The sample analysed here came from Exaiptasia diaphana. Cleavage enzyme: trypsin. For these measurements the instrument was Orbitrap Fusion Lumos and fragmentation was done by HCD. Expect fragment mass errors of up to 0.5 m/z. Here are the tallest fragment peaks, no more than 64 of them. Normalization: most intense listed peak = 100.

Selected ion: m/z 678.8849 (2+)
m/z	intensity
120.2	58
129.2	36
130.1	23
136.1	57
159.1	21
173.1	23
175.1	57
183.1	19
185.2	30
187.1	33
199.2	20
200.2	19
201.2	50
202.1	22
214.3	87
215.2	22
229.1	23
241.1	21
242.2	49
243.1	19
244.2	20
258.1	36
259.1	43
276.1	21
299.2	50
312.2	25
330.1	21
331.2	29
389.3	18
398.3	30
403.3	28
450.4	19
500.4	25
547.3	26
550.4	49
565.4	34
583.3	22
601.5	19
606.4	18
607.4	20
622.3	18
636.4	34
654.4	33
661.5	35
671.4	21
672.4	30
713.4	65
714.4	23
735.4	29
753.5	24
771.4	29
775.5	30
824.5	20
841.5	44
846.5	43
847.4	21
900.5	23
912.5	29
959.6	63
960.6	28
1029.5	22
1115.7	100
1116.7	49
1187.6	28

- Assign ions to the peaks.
  y1 +R at 175.1, y6 at 775.5, y7 +A at 846.5, y8 +L at 959.6, y10 +GV at 1115.7, b1 +(+57.02)-A at 129.2, b2 +L at 242.2, b3 +G at 299.2, b4 +V at 398.3, y5-NH3 at 671.4, a2 at 214.3, immonium W at 159.1, y7 isotope at 847.4, y8 isotope at 960.6, y10 isotope at 1116.7

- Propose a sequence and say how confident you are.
  (+57.02)-ALGVLASLVWDR
Estimated confidence: good
Lower-ranked matches: none

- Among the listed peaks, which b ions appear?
  b1, b2, b3 and b4.